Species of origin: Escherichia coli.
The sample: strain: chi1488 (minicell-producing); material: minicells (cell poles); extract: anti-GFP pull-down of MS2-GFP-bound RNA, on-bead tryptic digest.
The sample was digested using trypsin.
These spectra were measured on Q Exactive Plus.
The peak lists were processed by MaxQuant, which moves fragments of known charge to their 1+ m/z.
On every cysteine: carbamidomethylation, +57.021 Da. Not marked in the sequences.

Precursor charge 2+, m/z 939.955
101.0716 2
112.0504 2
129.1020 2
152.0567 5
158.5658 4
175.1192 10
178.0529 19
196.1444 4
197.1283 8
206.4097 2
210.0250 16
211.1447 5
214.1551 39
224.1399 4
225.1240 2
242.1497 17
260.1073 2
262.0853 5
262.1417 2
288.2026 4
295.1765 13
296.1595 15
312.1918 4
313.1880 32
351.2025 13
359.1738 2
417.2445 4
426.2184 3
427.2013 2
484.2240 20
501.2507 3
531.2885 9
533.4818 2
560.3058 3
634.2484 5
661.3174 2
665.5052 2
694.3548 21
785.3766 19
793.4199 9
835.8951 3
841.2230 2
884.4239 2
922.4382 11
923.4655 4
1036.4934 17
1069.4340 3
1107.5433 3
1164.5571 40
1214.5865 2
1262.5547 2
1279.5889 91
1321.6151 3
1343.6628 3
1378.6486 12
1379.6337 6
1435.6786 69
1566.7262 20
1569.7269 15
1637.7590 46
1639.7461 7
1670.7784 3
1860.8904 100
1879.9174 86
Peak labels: y1 +R at 175.1192 | y2 +I at 288.2026 | y3 +E at 417.2445 | y4 +N at 531.2885 | y5 +Y at 694.3548 | y6 +V at 793.4199 | y8 +NE at 1036.4934 | y9 +A at 1107.5433 | y10 +G at 1164.5571 | y11 +D at 1279.5889 | y12 +V at 1378.6486 | y13 +G at 1435.6786 | y14 +M at 1566.7262 | y15 +A at 1637.7590 | b2 +QI at 242.1497 | b3 +A at 313.1880 | b5 +MG at 501.2507 | y11-NH3 at 1262.5547 | b2-H2O at 224.1399 | b2-NH3 at 225.1240 | b3-H2O at 295.1765 | b3-NH3 at 296.1595 | b4-H2O at 426.2184 | b4-NH3 at 427.2013 | b5-NH3 at 484.2240 | a1 at 101.0716 | a2 at 214.1551 | int. AMG at 260.1073 | int. AMGV at 359.1738
Proposed peptide: QIAMGVDGANEVYNEIR 99%
Modifications: none
Share of listed intensity explained: 58%
Organism: Escherichia coli